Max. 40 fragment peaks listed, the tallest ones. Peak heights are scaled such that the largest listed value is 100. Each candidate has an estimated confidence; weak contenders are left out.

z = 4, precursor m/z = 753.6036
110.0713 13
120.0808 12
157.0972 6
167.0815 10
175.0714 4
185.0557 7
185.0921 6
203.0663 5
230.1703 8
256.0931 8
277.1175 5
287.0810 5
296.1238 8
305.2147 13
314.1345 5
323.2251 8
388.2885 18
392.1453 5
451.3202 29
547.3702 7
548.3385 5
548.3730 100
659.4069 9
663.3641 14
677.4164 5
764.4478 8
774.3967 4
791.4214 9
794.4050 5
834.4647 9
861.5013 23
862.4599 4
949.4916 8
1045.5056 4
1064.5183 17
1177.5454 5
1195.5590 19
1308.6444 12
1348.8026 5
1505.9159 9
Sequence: DSAQK(+304.21)DDMIFEDC(+57.02)GSM(+15.99)PSEPK(+304.21)
Confidence in the match: confident
Modified residues: a TMTpro tag on K5, carbamidomethylation on C13, oxidation on M16 and a TMTpro tag on K21
Elemental formula: C113[13C]14H201N27[15N]4O46S3
Theoretical neutral mass: 3010.3855 Da
Bond coverage: 11 of 20
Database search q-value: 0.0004
Species: Rattus norvegicus
Neutral mass: 3010.385 Da
Order not shown by the fragments: D1-S2, A3-K5, F10-M16
Peak assignments:
110.0713 13 ?
120.0808 12 immonium F
157.0972 6 internal PS-CO
167.0815 10 internal PS-H2O
175.0714 4 a2
185.0557 7 b2-H2O
185.0921 6 internal PS
203.0663 5 b2
230.1703 8 ?
256.0931 8 b3-H2O
277.1175 5 internal FE
287.0810 5 ?
296.1238 8 internal PSE-H2O
305.2147 13 cleaved tag
314.1345 5 internal PSE
323.2251 8 ?
388.2885 18 ?
392.1453 5 internal FED
451.3202 29 y1
547.3702 7 ?
548.3385 5 internal K(+304.21)D
548.3730 100 y2
659.4069 9 y3-H2O
663.3641 14 internal K(+304.21)DD
677.4164 5 y3
764.4478 8 y4
774.3967 4 ?
791.4214 9 internal QK(+304.21)DD
794.4050 5 internal K(+304.21)DDM
834.4647 9 b5
861.5013 23 y5
862.4599 4 ?
949.4916 8 b6
1045.5056 4 ?
1064.5183 17 b7
1177.5454 5 b8-H2O
1195.5590 19 b8
1308.6444 12 b9
1348.8026 5 ?
1505.9159 9 ?

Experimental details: Species of origin: Rattus norvegicus. Sample conditions: material: hippocampus; time: young adult (8 weeks old at start); tmt mix: ethanol gavage and water gavage rats; fraction: 6. Proteins were cut into peptides with trypsin. Measurements were performed with Q Exactive HF as the instrument.